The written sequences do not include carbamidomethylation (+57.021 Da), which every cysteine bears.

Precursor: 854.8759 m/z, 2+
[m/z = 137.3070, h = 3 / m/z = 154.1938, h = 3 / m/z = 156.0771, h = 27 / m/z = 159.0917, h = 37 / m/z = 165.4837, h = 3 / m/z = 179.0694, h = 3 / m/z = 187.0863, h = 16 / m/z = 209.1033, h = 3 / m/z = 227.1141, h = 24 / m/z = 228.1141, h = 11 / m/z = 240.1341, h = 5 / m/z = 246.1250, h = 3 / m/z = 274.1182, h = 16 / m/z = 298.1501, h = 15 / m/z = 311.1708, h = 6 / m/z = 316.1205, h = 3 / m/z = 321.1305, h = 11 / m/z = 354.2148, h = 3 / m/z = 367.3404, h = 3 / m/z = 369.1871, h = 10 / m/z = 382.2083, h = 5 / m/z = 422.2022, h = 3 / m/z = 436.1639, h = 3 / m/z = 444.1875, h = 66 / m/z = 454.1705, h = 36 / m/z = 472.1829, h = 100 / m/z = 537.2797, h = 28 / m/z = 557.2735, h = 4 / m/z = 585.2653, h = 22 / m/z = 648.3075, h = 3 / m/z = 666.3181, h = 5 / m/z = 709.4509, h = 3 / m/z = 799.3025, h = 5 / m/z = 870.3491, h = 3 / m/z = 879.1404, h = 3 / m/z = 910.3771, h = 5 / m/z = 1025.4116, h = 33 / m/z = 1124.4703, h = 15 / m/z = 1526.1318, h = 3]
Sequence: (-17.03)-QSSWLVDEDEPAAAAH
Confidence in the match: confident
Also possible: none close
Chemical formula: C74H105N19O28
Precursor mass error: -0.2 ppm
Intensity explained: 85%
Protein: ATP synthase H chain (BJF96_g4765, A0A2J8EC52)
Location: 113-128
Ion assignments: 156.0771 = y1, 227.1141 = y2, 298.1501 = y3, 369.1871 = y4, 537.2797 = y6, 666.3181 = y7, 910.3771 = y9, 1025.4116 = y10, 1124.4703 = y11, 472.1829 = b4, 585.2653 = b5, 209.1033 = y2-18, 648.3075 = y7-18, 454.1705 = b4-18, 444.1875 = a4, 557.2735 = a5, 240.1341 = PAA internal, 246.1250 = SW-28 internal, 274.1182 = SW internal, 311.1708 = PAAA internal, 382.2083 = PAAAA internal, 159.0917 = immonium W

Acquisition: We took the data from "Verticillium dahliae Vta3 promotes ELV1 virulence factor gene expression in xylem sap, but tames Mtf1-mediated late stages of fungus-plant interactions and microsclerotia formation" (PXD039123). The sample comes from Verticillium dahliae JR2. Mycelium grown 5 days in potato dextrose medium; protein extraction, GFP-Trap agarose pull-down, chloroform-methanol extraction, trypsin digest with RapiGest, StageTip cleanup; nanoLC-MS/MS on Q Exactive HF (HCD), MaxQuant/Perseus label-free analysis. Recorded for this sample: strain: JR2; material: mycelium; medium: potato dextrose medium; time: 5 days growth; extract: GFP-Trap pull-down eluate. Protease for the digest: trypsin. The data come from Q Exactive HF. Fragments with a clear isotope pattern were recalculated as singly charged ions.